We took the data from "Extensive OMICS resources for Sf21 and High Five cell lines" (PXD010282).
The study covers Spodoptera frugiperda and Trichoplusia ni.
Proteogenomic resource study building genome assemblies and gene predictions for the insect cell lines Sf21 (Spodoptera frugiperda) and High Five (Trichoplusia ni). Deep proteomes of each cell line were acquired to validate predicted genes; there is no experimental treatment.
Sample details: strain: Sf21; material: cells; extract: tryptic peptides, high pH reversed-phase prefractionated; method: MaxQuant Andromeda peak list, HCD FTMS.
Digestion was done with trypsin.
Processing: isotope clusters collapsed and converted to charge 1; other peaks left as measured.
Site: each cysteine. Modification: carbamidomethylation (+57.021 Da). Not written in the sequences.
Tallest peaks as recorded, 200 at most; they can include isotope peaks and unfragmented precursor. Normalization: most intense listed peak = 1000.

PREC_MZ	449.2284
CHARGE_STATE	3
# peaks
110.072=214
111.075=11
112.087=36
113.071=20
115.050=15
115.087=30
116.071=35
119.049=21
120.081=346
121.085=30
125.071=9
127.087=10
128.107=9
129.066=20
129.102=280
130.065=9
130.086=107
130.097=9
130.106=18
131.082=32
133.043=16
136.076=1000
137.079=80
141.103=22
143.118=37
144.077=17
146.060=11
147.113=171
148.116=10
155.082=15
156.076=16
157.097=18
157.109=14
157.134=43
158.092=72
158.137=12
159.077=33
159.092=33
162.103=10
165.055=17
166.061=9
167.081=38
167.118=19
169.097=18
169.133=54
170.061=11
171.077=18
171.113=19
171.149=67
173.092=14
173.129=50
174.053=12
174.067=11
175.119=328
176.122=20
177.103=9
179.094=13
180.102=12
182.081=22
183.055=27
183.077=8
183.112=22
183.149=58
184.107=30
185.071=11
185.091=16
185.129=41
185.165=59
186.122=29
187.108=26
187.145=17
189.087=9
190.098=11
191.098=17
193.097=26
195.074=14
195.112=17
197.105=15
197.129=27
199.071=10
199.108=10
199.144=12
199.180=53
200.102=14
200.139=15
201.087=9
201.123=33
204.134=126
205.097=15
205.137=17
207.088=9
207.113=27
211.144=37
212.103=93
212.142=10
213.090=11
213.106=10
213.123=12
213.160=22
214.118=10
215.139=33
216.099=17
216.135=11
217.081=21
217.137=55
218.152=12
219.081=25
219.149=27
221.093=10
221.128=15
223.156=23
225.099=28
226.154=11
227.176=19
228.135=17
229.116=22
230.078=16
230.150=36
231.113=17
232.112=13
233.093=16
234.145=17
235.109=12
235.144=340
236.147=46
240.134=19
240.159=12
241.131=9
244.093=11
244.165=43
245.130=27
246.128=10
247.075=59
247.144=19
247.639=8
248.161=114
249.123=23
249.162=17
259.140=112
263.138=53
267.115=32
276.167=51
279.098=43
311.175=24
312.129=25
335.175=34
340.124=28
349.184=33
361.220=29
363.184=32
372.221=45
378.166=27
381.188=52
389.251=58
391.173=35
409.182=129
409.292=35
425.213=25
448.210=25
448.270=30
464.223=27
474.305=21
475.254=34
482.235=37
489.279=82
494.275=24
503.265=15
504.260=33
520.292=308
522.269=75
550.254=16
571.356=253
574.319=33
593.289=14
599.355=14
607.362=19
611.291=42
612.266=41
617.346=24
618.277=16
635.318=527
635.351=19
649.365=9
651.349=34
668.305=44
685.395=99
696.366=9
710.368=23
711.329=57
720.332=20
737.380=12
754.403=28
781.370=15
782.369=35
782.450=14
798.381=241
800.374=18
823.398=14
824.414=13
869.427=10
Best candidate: NVGNPSKSSVDNK, medium, 65%
Fragment annotation: [(129.102, "y1-H2O"), (130.086, "y1-NH3"), (131.082, "y2++"), (147.113, "y1"), (148.116, "y1 M+1"), (186.122, "a2"), (214.118, "b2"), (349.184, "b7++"), (464.223, "b5-H2O"), (475.254, "y4"), (482.235, "b5")]